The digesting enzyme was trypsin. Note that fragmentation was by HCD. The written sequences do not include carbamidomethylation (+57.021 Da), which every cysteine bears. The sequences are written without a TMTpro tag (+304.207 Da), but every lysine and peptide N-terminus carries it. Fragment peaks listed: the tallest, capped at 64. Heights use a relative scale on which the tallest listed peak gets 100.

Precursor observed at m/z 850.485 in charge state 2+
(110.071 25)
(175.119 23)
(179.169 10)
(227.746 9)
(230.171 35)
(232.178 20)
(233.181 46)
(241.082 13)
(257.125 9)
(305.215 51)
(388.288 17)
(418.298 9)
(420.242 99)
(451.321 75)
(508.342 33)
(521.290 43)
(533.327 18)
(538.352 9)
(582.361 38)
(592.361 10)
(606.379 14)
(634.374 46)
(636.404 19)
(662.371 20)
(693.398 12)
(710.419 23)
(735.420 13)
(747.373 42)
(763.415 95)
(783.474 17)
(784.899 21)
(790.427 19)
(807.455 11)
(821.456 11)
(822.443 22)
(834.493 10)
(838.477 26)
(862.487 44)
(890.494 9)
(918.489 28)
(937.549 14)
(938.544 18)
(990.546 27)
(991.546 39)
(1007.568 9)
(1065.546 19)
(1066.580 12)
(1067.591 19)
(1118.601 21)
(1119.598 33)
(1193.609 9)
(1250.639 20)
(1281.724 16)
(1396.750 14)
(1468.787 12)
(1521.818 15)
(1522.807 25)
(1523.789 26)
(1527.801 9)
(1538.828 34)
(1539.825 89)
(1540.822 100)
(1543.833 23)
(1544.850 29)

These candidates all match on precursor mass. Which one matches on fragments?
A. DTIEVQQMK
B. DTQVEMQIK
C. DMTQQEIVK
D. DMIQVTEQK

A. b and y ions matched: 13 for A, 3 for B, 2 for C and 2 for D.

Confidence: 90%
Fragment matches: 305.22: intact tag; 420.24: b1; 451.32: y1; 521.29: b2; 582.36: y2; 606.38: a3; 634.37: b3; 693.40: y3-NH3; 710.42: y3; 735.42: a4; 763.42: b4; 821.46: y4-NH3; 834.49: a5; 838.48: y4; 862.49: b5; 937.55: y5; 990.55: b6; 1066.58: y6; 1118.60: b7